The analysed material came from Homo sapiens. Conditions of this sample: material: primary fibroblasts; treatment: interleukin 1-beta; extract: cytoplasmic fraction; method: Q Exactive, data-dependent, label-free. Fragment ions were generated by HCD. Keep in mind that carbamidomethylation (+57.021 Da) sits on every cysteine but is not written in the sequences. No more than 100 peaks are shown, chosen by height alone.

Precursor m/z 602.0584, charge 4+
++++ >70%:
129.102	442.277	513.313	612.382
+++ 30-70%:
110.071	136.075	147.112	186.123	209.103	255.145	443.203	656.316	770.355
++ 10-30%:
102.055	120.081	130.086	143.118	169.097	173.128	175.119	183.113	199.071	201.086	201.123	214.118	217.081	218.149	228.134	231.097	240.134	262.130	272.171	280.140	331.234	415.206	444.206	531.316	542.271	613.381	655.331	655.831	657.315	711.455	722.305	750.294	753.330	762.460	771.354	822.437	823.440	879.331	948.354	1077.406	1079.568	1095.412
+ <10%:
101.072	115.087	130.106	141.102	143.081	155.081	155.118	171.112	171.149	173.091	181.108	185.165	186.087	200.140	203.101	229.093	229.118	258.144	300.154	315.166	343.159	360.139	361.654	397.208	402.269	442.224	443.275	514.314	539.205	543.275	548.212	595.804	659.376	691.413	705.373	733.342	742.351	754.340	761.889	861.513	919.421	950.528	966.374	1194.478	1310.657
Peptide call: HAAYVNNLNVTEEKYQEALAK
Confidence in the match: confident, 99%
Next best: nothing close
Elemental formula: C106H165N29O35
Explained intensity: 47%
Protein match: Superoxide dismutase [Mn], mitochondrial (SOD2, P04179)
Organism: Homo sapiens
Marked peaks: 101.072 immonium Q | 102.055 immonium E | 110.071 immonium H | 129.102 y1-H2O | 130.086 y1-NH3 | 130.106 y1-H2O M+1 | 136.075 immonium Y | 147.112 y1 | 181.108 a2 | 200.140 y2-H2O | 201.123 y2-NH3 | 209.103 b2 | 218.149 y2 | 262.130 b3-H2O | 280.140 b3 | 315.166 NVT internal | 331.234 y3 | 360.139 TEE internal | 402.269 y4 | 415.206 a4 | 442.224 b8^2+ | 443.203 b4 | 444.206 NVTE internal | 531.316 y5 | 542.271 b5 | 543.275 b5 M+1 | 595.804 y10-H2O^2+ | 655.331 y11^2+ | 655.831 y11^2+ M+1 | 656.316 b6 | 657.315 b6 M+1 | 659.376 y6 | 753.330 b7-NH3 | 754.340 b7-NH3 M+1 | 761.889 y13^2+ | 770.355 b7 | 771.354 b7 M+1 | 822.437 y7 | 823.440 y7 M+1 | 950.528 y8 | 1079.568 y9